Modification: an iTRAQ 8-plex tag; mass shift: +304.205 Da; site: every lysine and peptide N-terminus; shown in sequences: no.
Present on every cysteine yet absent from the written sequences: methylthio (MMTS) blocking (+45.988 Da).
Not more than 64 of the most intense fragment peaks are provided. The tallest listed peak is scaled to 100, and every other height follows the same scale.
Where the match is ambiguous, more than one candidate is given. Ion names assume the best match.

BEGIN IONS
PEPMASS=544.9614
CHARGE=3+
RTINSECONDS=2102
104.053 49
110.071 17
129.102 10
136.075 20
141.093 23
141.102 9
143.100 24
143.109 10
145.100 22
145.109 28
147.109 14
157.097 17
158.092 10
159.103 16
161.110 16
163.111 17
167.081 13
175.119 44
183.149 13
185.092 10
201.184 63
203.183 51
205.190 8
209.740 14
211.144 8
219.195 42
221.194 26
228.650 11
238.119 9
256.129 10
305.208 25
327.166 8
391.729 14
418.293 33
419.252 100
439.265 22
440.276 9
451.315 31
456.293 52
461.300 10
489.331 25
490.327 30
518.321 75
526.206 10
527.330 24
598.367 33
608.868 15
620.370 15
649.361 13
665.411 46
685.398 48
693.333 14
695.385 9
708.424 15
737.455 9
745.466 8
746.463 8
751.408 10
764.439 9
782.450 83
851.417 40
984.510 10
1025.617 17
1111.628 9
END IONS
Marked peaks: 175.119 y1 +R, 456.293 y4 +PLA, 228.650 y4(2+), 527.330 y5 +A, 598.367 y6 +A, 685.398 y7 +S, 782.450 y8 +P, 391.729 y8(2+), 984.510 y10 +SD, 419.252 b1 +N, 518.321 b2 +V, 649.361 b3 +M, 851.417 b5 +SD, 158.092 y1-NH3, 439.265 y4-NH3, 764.439 y8-H2O, 490.327 a2, 157.097 internal-PS-CO, 167.081 internal-PS-H2O, 183.149 internal-PL-CO, 185.092 internal-PS, 211.144 internal-PL, 238.119 internal-PSA-H2O, 256.129 internal-PSA, 327.166 internal-PSAA, 104.053 Imm-M
Sequence: NVMSDPSAAPLAR, probability 99%
PTMs: only the fixed ones
Chemical formula: C62[13C]7H117N20[15N]O22S
Calculated mass: 1631.8608 Da
Error: +1.0 ppm
Share of listed intensity explained: 50%
Cleavages seen: 9 of 12
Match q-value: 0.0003
Observed mass: 1631.862 Da
Residues whose order the peaks leave open: S4-D5, P10-A12

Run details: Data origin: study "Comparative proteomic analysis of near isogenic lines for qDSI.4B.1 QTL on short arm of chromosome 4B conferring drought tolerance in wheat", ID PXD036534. Source species: Triticum aestivum. Sample conditions: strain: near-isogenic line pair qDSI.4B.1-8; material: flag leaf; time: 7 days after anthesis; fraction: 8. Cleaved with trypsin. Which instrument? Q Exactive HF.